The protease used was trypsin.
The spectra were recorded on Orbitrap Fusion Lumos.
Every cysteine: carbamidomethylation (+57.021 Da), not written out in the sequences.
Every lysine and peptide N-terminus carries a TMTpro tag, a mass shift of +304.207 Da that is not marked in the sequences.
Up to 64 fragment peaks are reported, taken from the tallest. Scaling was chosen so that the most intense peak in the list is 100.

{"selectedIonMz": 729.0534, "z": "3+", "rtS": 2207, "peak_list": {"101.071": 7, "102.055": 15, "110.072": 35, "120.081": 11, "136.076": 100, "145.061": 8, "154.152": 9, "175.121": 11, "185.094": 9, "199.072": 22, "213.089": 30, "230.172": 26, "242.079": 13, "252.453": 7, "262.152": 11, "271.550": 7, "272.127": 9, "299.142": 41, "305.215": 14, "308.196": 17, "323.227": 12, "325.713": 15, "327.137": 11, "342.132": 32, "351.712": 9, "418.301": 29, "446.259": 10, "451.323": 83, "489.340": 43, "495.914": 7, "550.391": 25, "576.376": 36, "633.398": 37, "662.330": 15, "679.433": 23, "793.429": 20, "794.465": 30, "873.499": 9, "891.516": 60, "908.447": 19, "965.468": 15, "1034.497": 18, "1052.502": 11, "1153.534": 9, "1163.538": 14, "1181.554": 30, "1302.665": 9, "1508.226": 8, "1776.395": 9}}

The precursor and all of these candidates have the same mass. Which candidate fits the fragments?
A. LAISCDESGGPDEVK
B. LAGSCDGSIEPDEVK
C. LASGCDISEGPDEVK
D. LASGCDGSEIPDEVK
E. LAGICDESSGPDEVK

Option D: LASGCDGSEIPDEVK. The number of matched b and y ions is 8 for A, 13 for B, 12 for C, 15 for D and 8 for E.

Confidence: confident, 99%
Fragment matches: E immonium = 102.055; internal-SG = 145.061; internal-PD-CO = 185.094; internal-PD = 213.089; intact tag = 305.215; internal-PDE = 342.132; b1 = 418.301; y5^2+ = 446.259; y1 = 451.323; b2 = 489.340; y2 = 550.391; b3 = 576.376; b4 = 633.398; y3 = 679.433; b5 = 793.429; y4 = 794.465; y5-H2O = 873.499; y5 = 891.516; b6 = 908.447; b7 = 965.468; b8-H2O = 1034.497; b8 = 1052.502; b9-H2O = 1163.538; b9 = 1181.554